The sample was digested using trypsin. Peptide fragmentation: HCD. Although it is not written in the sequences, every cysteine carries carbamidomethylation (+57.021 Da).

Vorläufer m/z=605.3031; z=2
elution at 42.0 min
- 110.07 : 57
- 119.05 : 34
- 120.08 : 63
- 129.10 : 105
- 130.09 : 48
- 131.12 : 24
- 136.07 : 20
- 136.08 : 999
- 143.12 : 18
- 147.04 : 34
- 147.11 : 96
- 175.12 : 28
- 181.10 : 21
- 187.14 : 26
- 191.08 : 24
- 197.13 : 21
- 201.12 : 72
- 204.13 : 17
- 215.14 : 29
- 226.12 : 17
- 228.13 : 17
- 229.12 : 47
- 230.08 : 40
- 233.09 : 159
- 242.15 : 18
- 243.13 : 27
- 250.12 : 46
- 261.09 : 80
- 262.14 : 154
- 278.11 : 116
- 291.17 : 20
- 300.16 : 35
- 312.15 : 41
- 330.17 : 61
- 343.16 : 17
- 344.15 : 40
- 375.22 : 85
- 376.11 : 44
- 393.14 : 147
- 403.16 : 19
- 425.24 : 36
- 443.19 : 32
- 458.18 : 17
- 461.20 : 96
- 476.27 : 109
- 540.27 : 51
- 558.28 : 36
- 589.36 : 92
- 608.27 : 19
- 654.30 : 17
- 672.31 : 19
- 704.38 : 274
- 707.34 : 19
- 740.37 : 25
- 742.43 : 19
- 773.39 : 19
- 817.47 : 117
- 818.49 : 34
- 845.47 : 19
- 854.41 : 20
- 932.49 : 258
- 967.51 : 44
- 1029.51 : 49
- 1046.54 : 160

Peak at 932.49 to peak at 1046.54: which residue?
The difference is 114.05, which corresponds to asparagine (N), residue mass 114.04.

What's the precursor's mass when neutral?
Subtract 1.00728 from the m/z and multiply the result by 2: 1208.592 Da.

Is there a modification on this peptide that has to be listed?
None.

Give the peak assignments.
y1 at 147.11; y2 at 262.14; y3 at 375.22; y4 at 476.27; y5 at 589.36; y6 at 704.38; y7 at 817.47; y8 at 932.49; y9 at 1046.54; b2 at 278.11; b3 at 393.14; y1-H2O at 129.10; y1-NH3 at 130.09; y9-NH3 at 1029.51; b2-NH3 at 261.09; b3-NH3 at 376.11; a2 at 250.12; LT-CO internal at 187.14; LT-H2O internal at 197.13; DI-CO internal at 201.12; LT internal at 215.14; DI internal at 229.12; ND internal at 230.08; DLT-H2O internal at 312.15; DLT internal at 330.17; NDI internal at 343.16; DID internal at 344.15; Y immonium at 136.08

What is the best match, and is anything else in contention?
YNDIDLTIDK
Certainty: 99%
Next best: nothing close

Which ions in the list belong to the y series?
y1, y2, y3, y4, y5, y6, y7, y8 and y9.

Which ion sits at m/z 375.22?
At m/z 375.22: y3, corresponding to the last 3 residues (IDK), charge 1+.

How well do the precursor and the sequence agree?
m/z (calc) = 605.3035; error = -0.7 ppm.

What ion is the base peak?
The peak at m/z 136.08 comes from Y immonium, that is, the immonium ion of tyrosine.